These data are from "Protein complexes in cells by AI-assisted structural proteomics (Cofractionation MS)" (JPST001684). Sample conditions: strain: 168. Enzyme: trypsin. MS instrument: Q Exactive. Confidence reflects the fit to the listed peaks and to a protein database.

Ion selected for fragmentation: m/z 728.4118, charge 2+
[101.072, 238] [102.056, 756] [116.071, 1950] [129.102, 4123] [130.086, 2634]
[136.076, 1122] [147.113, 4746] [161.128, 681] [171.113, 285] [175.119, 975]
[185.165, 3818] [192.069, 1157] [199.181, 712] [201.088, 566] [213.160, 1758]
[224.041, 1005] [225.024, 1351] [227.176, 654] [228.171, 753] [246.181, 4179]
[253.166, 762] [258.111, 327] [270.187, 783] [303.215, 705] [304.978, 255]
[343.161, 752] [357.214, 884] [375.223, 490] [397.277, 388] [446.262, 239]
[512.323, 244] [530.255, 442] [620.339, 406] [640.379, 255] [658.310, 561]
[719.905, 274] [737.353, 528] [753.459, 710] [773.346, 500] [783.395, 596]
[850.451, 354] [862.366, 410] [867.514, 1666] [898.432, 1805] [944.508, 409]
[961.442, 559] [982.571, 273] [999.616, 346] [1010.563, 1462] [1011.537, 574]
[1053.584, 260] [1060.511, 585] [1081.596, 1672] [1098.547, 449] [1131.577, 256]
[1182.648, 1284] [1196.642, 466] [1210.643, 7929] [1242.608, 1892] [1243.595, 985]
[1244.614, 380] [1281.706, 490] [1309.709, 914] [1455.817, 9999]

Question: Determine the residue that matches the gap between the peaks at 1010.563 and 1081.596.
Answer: The spacing comes out at 71.033. That corresponds to alanine (A), residue mass 71.037.

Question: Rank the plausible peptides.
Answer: LRLEQLNE[+14.0157]AEVK
Probability correct: 0.90

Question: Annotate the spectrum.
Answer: Imm-Q (101.072) | Imm-E (102.056) | y1-H2O (129.102) | y1-NH3 (130.086) | y1 (147.113) | y2-H2O (228.171) | y2 (246.181) | b2-NH3 (253.166) | y3-H2O (357.214) | y3 (375.223) | y4 (446.262) | b4 (512.323) | b5 (640.379) | prec-NH3^2+ (719.905) | b6 (753.459) | b7 (867.514) | y8 (944.508) | a8 (982.571) | b8 (1010.563) | b9 (1081.596) | a10 (1182.648) | b10 (1210.643) | b11 (1309.709) | prec (1455.817)

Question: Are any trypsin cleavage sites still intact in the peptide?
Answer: 1 in total, after R2.

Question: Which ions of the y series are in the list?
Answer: y1, y2, y3, y4 and y8.

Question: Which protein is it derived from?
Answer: Repressor Rok (rok, O34857), residues 10 to 21.